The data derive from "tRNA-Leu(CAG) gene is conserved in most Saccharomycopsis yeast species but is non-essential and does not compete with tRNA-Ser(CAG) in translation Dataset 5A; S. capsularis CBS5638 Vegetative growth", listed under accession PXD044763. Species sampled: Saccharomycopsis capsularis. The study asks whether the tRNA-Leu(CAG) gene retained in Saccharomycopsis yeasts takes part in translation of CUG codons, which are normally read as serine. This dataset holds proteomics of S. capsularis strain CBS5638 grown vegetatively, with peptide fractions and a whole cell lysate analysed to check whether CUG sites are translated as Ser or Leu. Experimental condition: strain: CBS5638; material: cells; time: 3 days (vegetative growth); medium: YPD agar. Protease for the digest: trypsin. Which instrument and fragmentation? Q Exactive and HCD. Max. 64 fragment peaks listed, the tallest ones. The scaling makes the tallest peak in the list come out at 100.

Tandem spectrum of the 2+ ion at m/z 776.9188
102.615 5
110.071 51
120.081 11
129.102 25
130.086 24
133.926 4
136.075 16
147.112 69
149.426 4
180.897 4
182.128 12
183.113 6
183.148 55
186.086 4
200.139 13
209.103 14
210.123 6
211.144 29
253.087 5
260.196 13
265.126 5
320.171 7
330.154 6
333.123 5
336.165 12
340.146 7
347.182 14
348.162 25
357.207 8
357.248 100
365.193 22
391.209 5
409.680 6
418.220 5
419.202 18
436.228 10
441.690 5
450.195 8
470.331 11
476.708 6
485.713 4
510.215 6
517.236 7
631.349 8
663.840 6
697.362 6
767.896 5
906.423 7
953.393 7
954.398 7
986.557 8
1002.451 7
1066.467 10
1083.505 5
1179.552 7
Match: QVHAMGGM(ox)AALIPIK (more likely than not); QVHAM(ox)GGMAALIPIK (less likely)
Same sequence; the site is what is uncertain.
Measured neutral mass: 1551.823 Da
Peak identities, taking the likeliest candidate:
y1 147.112
y2 260.196
y3 357.248
y4 470.331
y10 986.557
b3 365.193
b4 436.228
b9++ 450.195
b10++ 485.713
b11 1083.505
y1-H2O 129.102
y1-NH3 130.086
b2-H2O 210.123
b3-H2O 347.182
b3-NH3 348.162
b4-H2O 418.220
b4-NH3 419.202
b10-CH4SO 906.423
b10-NH3 953.393
b10-H2O++ 476.708
b11-NH3 1066.467
b12-NH3 1179.552
a2 200.139
int IP-CO 183.148
int HA 209.103
int IP 211.144
int GGM(ox)A 333.123
immonium H 110.071
b10-NH3 isotope 954.398